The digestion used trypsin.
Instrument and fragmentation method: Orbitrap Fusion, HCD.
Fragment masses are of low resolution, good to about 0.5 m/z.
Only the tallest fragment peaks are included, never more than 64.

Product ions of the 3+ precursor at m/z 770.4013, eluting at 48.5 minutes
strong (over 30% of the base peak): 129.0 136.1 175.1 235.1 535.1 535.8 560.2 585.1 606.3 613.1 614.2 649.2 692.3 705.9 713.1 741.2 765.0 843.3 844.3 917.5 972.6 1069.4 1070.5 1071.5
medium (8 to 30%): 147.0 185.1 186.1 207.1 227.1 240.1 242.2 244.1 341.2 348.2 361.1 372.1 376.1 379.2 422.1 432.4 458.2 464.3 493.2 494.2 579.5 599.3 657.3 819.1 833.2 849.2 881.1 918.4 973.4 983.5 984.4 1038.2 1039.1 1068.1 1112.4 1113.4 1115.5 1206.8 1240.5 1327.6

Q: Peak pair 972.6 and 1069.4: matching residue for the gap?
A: Gap of 96.8 observed, consistent with residue mass 97.1 for proline (P).

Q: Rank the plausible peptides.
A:
* YALQHIQEEKPEGLINEAAR: 99%

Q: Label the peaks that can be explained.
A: imm. Y = 136.1; y1 = 175.1; a2 = 207.1; b2 = 235.1; b3 = 348.2; b4-18 = 458.2; y10(2+) = 535.8; y5 = 560.2; y11(2+) = 599.3; b5 = 613.1; y18(3+) = 692.3; b14(2+) = 819.1; y8 = 843.3; y8 iso1 = 844.3; y15(2+) = 849.2; y16(2+) = 917.5; y9 = 972.6; b8 = 983.5; y18(2+) = 1038.2; b19(2+) = 1068.1; y10 = 1069.4; b9 = 1112.4; b9 iso1 = 1113.4; b10 = 1240.5